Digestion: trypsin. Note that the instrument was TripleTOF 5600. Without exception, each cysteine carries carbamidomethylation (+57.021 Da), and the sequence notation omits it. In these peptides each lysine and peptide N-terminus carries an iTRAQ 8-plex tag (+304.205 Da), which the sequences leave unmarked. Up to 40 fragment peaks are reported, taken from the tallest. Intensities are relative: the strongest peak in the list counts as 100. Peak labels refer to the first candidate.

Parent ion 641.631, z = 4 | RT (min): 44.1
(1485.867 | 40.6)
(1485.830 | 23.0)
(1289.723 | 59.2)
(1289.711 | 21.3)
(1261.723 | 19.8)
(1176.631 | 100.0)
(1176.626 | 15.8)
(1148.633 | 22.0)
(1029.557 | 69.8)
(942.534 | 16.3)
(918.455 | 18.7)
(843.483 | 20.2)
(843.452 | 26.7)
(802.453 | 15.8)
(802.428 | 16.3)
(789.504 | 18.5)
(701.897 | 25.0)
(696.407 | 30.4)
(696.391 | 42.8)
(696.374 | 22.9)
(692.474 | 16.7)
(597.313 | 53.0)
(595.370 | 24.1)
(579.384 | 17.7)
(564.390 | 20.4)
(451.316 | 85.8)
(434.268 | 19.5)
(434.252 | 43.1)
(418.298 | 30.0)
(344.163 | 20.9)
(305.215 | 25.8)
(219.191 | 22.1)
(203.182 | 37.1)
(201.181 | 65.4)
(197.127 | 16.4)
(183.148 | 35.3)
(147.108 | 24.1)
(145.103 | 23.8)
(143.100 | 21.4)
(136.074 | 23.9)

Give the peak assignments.
ion	m/z
y1 +K	451.316
y2 +Q	579.384
y3 +L	692.474
y4 +P	789.504
b1 +E	434.252
b4 +RPD	802.428
b6 +IN	1029.557
b7 +F	1176.631
b8 +L	1289.711
b9^2+ +L	701.897
b10-H2O	1485.830
a7	1148.633

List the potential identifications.
ERPDINFLLTAVTPLQK
Assignment confidence: 0.99

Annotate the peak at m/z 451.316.
m/z 451.316: y1, the last residue (K), charge 1+.